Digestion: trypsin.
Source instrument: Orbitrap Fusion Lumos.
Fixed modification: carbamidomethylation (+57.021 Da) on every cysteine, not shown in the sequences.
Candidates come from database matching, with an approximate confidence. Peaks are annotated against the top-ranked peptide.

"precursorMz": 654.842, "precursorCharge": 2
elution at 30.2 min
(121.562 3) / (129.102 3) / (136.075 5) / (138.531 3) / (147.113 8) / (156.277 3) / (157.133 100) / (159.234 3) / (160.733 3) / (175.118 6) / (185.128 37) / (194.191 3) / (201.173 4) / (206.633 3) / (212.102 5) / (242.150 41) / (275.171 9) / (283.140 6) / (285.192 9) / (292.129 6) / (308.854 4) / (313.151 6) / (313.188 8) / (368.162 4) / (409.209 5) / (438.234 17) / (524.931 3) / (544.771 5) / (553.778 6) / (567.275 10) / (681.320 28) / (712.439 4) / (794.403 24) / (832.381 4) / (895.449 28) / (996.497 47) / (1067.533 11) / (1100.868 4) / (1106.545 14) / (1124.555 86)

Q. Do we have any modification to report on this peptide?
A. No, there is none to report.

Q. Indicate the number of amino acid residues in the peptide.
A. The peptide is 12 residues long.

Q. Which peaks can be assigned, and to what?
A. 147.11 -> y1; 275.17 -> y2; 438.23 -> y3; 567.28 -> y4; 681.32 -> y5; 794.40 -> y6; 895.45 -> y7; 996.50 -> y8; 1067.53 -> y9; 1124.56 -> y10; 185.13 -> b2; 242.15 -> b3; 313.19 -> b4; 129.10 -> y1-H2O; 1106.55 -> y10-H2O; 553.78 -> y10-H2O++; 157.13 -> a2; 285.19 -> a4; 292.13 -> int. YQ; 136.08 -> immonium Y

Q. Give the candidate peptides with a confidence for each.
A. AIGATTLNEYQK [99%]

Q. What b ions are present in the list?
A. b2, b3 and b4.

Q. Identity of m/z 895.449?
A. m/z 895.449 is y7: the last 7 residues (TLNEYQK), charge 1+.